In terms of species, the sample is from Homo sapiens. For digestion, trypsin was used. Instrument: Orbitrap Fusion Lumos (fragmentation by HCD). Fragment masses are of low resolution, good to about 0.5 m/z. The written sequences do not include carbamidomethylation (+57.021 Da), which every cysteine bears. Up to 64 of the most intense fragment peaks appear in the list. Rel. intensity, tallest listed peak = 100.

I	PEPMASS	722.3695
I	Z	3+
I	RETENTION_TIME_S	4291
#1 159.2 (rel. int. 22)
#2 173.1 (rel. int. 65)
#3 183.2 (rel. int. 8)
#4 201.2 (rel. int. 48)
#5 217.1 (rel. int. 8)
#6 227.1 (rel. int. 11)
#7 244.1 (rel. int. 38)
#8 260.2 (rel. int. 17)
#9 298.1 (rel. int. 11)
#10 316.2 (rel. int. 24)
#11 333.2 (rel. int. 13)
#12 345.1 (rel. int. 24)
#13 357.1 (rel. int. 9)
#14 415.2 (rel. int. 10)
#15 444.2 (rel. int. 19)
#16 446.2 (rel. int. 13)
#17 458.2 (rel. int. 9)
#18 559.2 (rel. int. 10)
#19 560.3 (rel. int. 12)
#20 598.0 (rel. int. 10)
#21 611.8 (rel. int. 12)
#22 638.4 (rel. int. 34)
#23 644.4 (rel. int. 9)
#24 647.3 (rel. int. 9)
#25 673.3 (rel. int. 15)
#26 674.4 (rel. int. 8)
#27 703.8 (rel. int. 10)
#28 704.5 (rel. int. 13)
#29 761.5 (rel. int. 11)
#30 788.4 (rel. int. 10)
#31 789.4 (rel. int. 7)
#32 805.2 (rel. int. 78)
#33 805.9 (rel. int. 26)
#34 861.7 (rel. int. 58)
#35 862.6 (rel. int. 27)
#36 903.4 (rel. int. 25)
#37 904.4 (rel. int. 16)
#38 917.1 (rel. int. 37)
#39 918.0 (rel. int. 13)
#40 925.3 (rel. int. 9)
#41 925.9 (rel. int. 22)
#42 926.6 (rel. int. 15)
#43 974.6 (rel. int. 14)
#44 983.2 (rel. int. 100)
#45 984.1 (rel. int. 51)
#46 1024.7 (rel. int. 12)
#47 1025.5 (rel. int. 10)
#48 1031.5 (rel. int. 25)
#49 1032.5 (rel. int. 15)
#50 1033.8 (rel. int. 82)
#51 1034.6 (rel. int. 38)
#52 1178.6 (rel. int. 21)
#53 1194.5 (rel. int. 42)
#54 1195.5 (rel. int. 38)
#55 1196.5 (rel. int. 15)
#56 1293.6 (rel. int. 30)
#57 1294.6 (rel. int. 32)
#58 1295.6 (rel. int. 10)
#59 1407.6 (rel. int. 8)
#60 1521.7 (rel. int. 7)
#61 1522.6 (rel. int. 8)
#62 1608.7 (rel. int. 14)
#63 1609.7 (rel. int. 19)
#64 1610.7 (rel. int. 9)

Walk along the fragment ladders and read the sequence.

Precursor record: m/z 722.3695 | charge 3+ | neutral mass 2164.087 Da.

y series | from C-terminus | start H2O + H+ (19.018):
y2 260.2: +241.2 = perhaps K/Q + L/I (order unknown)
y3 446.2: +186.0 = W
y4 560.3: +114.1 = N
y5 673.3: +113.0 = L/I
y6 788.4: +115.1 = D
y7 903.4: +115.0 = D
y8 1031.5: +128.1 = K/Q
y9 1194.5: +163.0 = Y
y10 1293.6: +99.1 = V
y12 1521.7: +228.1 = perhaps D + L/I, or E + V, or M + P, or N + N (order unknown)
y13 1608.7: +87.0 = S
Last y ion to MH+: 556.4 = residues not identified by this step

b ladder from the N-terminus, baseline proton = 1.007:
b2 201.2: +200.2 = perhaps A + E, or L/I + S, or T + V (order unknown)
b3 316.2: +115.0 = D
b4 444.2: +128.0 = K/Q
b6 644.4: +200.2 = perhaps A + E, or L/I + S, or T + V (order unknown)

Across the two ladders, b 444.2 to the complement of y 1608.7: 113.2 = L/I

Reading, N- to C-terminus: [gap 200.2]D(K/Q)LS[gap 228.1]VY(K/Q)DDLNW[gap 241.2] (unresolved stretches are given as masses). Any L could be I.

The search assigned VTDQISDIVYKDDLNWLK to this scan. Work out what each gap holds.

- VT: calculated 200.116, observed 200.2
- DI: calculated 228.111, observed 228.1
- LK: calculated 241.179, observed 241.2
The whole peptide comes to 2164.105 Da, against 2164.087 measured.

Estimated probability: 0.90
Ion assignments:
159.2  immonium W
173.1  a2
201.2  b2
260.2  y2
298.1  b3-18
316.2  b3
444.2  b4
446.2  y3
560.3  y4
598.0  y9^2
638.4  y10-18^2
644.4  b6
647.3  y10^2
673.3  y5
674.4  y5 M+1
703.8  y11^2
761.5  y12^2
788.4  y6
805.2  y13^2
861.7  y14^2
903.4  y7
904.4  y7 M+1
925.9  y15^2
983.2  y16^2
1024.7  y17-18^2
1031.5  y8
1032.5  y8 M+1
1033.8  y17^2
1194.5  y9
1195.5  y9 M+1
1293.6  y10
1521.7  y12
1522.6  y12 M+1
1608.7  y13